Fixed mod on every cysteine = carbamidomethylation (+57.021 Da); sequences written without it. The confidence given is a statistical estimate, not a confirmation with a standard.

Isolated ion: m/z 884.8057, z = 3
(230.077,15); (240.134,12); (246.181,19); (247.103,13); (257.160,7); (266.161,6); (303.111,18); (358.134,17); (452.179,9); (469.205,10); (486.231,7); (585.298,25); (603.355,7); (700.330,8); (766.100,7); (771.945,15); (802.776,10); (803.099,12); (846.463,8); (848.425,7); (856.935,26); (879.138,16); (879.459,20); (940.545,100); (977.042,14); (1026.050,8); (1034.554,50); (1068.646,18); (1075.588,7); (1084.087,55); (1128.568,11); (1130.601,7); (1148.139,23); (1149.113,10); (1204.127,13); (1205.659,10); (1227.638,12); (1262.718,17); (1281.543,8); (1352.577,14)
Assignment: DNQKVDTEFSILGHKPVAANLEVK 0.90
Share of listed intensity explained: 72%
Cleavages seen: 11 of 23
Taxon: Nasonia vitripennis
Order taken from the database: T7-L12, P16-E22, V23-K24
What each peak is: y9 at 940.55, y20++ at 1084.09, y19++ at 1034.55, b15++ at 856.94, b5 at 585.30, y21++ at 1148.14, y2 at 246.18, y10 at 1068.65, y12 at 1262.72, b3 at 358.13, parent-NH3+++ at 879.14, b2 at 230.08, y18++ at 977.04, b22++ at 1204.13, b4-NH3 at 469.21, b6 at 700.33, y23+++ at 846.46, b15-NH3++ at 848.43, y20-NH3++ at 1075.59, b4 at 486.23, int QK at 257.16, b21-H2O++ at 1130.60, y11++ at 603.36, int HK at 266.16

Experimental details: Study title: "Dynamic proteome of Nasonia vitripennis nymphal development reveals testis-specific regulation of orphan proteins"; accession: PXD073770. The sample originates from Nasonia vitripennis. The digestion used trypsin. Spectrometer: Q Exactive HF.